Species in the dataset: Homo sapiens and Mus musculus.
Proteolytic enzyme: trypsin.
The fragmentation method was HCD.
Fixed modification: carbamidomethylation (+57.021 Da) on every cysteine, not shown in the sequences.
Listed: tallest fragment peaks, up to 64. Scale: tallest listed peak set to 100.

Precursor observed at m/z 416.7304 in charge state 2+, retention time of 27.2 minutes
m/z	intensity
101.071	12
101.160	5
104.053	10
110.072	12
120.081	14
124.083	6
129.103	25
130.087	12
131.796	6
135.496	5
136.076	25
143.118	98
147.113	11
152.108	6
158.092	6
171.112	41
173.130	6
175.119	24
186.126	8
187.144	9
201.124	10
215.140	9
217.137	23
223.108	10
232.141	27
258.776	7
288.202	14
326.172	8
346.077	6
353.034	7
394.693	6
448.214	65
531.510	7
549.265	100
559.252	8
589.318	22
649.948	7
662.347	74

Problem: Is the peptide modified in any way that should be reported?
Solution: None to report.

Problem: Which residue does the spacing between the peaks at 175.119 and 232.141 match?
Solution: The gap comes to 57.022. The residue that fits is glycine (G), residue mass 57.021.

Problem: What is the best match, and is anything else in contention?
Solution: GLLTSEGR
Reliability: 99%

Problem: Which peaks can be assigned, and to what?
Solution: 143.118 = a2, 158.092 = y1-NH3, 171.112 = b2, 175.119 = y1, 187.144 = internal LT-CO, 215.140 = internal LT, 232.141 = y2, 448.214 = y4, 549.265 = y5, 662.347 = y6

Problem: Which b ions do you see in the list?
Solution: b2.